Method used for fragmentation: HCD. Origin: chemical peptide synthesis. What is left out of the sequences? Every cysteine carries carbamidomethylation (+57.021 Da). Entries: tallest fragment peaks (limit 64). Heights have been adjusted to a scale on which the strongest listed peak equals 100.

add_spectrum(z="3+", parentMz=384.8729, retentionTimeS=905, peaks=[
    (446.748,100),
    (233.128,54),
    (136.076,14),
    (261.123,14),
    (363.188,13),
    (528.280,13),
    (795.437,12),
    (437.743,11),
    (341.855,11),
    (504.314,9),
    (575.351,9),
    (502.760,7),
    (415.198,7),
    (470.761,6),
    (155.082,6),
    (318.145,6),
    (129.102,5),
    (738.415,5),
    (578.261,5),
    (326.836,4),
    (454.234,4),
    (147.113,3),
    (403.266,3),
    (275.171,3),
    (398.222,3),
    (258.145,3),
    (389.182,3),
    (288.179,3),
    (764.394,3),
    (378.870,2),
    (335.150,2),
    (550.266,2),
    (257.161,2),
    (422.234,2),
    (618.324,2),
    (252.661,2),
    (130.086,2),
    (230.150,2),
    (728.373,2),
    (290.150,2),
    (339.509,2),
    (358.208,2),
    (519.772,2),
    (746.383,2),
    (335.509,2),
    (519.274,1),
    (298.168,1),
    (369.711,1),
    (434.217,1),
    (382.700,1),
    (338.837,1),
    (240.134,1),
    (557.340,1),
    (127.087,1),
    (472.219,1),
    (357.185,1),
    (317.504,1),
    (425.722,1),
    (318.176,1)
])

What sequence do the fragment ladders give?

The precursor, m/z 384.8729 with charge state 3+, has neutral mass 1151.597 Da.

y ions read from the C-terminal end; the starting point is water plus a proton (19.018):
y1 147.113: +128.095 = K
y2 275.171: +128.058 = Q
y3 403.266: +128.095 = K
y4 504.314: +101.048 = T
y5 575.351: +71.037 = A
y6 738.415: +163.064 = Y
y7 795.437: +57.022 = G
Subtract the last y ion from the whole peptide (MH+): 357.17 = an open gap

For the b series, read from the N-terminus and start from a proton (1.007):
b2 261.123: +260.116 = possibly L/I + M(+15.99), or P + Y
b4 415.198: +154.075 = possibly G + P
b5 578.261: +163.063 = Y

From b 261.123, y 795.437 and the neutral mass: 97.05 = P

Combined: [260.116]PGYATKQK. These steps give only the mass of each gap.

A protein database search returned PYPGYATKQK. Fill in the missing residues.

- PY: calculated 260.116, observed 260.116
Total: 1151.598 Da calculated, 1151.597 Da from the precursor.

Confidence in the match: 99%
Annotated peaks: 147.113 = y1, 275.171 = y2, 403.266 = y3, 504.314 = y4, 252.661 = y4++, 575.351 = y5, 288.179 = y5++, 738.415 = y6, 369.711 = y6++, 795.437 = y7, 398.222 = y7++, 446.748 = y8++, 298.168 = y8+++, 528.280 = y9++, 261.123 = b2, 415.198 = b4, 578.261 = b5, 129.102 = y1-H2O, 130.086 = y1-NH3, 257.161 = y2-H2O, 258.145 = y2-NH3, 557.340 = y5-H2O, 437.743 = y8-H2O++, 519.274 = y9-H2O++, 233.128 = a2, 550.266 = a5, 378.870 = parent-H2O+++, 127.087 = internal PG-CO, 155.082 = internal PG, 230.150 = internal TK, 318.145 = internal YPG, 358.208 = internal TKQ, 389.182 = internal PGYA, 618.324 = internal PGYATK, 136.076 = Y immonium, 519.772 = y9-H2O++ M+1